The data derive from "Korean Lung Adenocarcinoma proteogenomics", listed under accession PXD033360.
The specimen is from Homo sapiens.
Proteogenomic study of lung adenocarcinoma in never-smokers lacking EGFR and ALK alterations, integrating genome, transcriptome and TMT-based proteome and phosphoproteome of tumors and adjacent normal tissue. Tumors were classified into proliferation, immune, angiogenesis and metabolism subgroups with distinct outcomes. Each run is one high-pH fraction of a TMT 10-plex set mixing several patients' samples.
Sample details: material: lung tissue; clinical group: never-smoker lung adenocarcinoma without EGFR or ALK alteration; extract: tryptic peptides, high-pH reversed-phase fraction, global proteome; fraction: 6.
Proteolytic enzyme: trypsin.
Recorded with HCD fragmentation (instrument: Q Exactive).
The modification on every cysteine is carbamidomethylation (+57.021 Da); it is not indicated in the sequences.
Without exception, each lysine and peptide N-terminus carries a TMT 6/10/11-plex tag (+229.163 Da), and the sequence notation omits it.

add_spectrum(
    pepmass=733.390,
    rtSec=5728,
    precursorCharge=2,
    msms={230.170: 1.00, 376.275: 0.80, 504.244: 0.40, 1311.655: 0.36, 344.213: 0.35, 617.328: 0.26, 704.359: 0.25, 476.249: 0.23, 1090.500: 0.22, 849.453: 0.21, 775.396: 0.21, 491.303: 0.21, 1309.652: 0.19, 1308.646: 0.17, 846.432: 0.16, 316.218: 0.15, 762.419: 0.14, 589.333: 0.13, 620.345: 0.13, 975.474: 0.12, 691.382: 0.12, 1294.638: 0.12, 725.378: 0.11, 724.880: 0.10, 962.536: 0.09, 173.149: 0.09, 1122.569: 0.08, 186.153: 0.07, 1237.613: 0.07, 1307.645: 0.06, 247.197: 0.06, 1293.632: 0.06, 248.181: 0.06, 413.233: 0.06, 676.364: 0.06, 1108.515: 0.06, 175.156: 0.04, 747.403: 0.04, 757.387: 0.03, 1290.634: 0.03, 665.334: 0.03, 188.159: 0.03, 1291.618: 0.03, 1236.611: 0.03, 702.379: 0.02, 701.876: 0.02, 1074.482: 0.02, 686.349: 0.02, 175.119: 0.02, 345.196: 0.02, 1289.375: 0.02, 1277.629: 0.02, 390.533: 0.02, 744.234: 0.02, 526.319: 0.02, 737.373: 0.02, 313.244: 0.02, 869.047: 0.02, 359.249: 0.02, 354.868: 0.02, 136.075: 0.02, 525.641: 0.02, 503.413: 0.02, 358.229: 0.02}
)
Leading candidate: NCLSAAEDK
How sure: confident
Other candidates: n/a
Mods: only the fixed ones
Formula: C55[13C]8H106N14[15N]2O21S
Calculated monoisotopic mass: 1464.7648 Da
Intensity explained: 74%
Backbone bonds with an ion: 8 of 8
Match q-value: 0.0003
Source protein: Core histone macro-H2A.2 (MACROH2A2, Q9P0M6)
Protein positions: 296-304
Neutral mass: 1464.765 Da
Order taken from the database: none
Annotation: 376.275 (y1), 491.303 (y2), 620.345 (y3), 691.382 (y4), 762.419 (y5), 849.453 (y6), 962.536 (y7), 1122.569 (y8), 344.213 (b1), 504.244 (b2), 617.328 (b3), 704.359 (b4), 775.396 (b5), 846.432 (b6), 975.474 (b7), 1090.500 (b8), 359.249 (y1-NH3), 686.349 (b4-H2O), 757.387 (b5-H2O), 316.218 (a1), 476.249 (a2), 589.333 (a3), 676.364 (a4), 747.403 (a5), 724.880 (prec-NH3^2), 230.170 (intact tag), 725.378 (prec-NH3^2+i)